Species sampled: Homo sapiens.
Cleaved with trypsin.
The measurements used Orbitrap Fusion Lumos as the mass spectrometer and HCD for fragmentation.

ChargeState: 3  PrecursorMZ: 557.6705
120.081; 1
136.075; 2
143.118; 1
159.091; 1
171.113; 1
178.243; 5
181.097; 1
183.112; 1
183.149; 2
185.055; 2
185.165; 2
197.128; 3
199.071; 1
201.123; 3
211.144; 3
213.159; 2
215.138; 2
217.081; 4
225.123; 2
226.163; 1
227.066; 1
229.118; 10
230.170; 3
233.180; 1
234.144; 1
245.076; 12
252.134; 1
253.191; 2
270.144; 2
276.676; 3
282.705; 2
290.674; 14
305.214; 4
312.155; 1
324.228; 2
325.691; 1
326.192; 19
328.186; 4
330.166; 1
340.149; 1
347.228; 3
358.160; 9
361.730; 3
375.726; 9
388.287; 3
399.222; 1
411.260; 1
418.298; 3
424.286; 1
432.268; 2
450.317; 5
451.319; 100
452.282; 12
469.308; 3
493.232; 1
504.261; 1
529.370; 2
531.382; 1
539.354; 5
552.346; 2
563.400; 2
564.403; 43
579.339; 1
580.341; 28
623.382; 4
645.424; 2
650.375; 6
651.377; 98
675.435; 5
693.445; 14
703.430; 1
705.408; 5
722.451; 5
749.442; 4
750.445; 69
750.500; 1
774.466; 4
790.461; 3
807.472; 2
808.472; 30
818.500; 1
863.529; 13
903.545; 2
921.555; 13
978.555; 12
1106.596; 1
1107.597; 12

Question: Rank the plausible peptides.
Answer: [+304.2071]-FQAVLDELK[+304.2071] (prob. 99%)

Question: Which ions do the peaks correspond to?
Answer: imm. F = 120.08, int(AV-CO) = 143.12, int(AV) = 171.11, int(VL-CO) = 185.17, int(LD-CO) = 201.12, int(VL) = 213.16, int(DE-CO) = 217.08, y1^2 = 226.16, int(DE-H2O) = 227.07, int(LD) = 229.12, int(DE) = 245.08, y2^2 = 282.71, intact tag = 305.21, int(VLD) = 328.19, int(LDE-H2O) = 340.15, y3^2 = 347.23, int(LDE) = 358.16, int(AVLD) = 399.22, a1 = 424.29, y1 = 451.32, b1 = 452.28, a2 = 552.35, y2 = 564.40, b2 = 580.34, a3 = 623.38, b3 = 651.38, y3-H2O = 675.44, y3 = 693.45, a4 = 722.45, b4 = 750.45, y4-H2O = 790.46, y4 = 808.47, b5 = 863.53, y5-H2O = 903.55, y5 = 921.56, b6 = 978.56, b7 = 1107.60